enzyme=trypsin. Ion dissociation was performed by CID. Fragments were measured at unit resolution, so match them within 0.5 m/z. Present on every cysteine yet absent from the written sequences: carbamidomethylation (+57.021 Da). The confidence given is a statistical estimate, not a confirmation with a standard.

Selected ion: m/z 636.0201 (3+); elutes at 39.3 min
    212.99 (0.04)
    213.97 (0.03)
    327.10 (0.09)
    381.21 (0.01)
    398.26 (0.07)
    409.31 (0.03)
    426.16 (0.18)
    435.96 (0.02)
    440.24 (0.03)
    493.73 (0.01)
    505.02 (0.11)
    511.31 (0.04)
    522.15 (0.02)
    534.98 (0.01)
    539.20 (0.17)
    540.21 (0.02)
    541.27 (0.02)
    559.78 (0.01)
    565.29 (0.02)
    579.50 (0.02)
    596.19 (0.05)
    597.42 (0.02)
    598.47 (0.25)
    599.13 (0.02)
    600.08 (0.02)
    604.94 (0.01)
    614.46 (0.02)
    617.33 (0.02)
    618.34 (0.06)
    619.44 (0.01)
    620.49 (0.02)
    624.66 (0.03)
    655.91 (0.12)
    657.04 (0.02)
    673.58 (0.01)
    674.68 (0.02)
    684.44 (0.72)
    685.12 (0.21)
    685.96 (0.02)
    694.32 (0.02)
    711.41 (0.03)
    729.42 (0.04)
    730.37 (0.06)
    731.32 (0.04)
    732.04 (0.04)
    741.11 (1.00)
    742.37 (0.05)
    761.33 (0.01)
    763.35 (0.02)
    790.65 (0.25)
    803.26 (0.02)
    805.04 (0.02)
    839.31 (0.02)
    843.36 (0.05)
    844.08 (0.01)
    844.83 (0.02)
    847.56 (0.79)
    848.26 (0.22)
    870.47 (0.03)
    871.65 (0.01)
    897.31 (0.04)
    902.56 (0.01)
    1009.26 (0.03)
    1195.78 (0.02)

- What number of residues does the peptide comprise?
  18 amino acid residues.

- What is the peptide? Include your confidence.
  IVNVIGDPIDGRGPLNEK
How sure: very high, 99%

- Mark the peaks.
  741.11 -> y14++, 847.56 -> y16++, 684.44 -> y13++, 598.47 -> y11++ or y17+++, 790.65 -> y15++, 426.16 -> b4, 539.20 -> b5, 655.91 -> y12++, 327.10 -> b3, 596.19 -> b6, 212.99 -> b2, 511.31 -> a5, 711.41 -> b7, 870.47 -> y8, 540.21 -> b5 13C, 871.65 -> y8 13C

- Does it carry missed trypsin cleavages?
  Missed sites: 1, after R12.

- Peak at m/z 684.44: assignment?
  Ion: y13++. m/z: 684.44. Corresponds to the last 13 residues (GDPIDGRGPLNEK), charge 2+.

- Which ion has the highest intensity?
  m/z: 741.11 | Ion: y14++ | Description: the last 14 residues (IGDPIDGRGPLNEK), charge 2+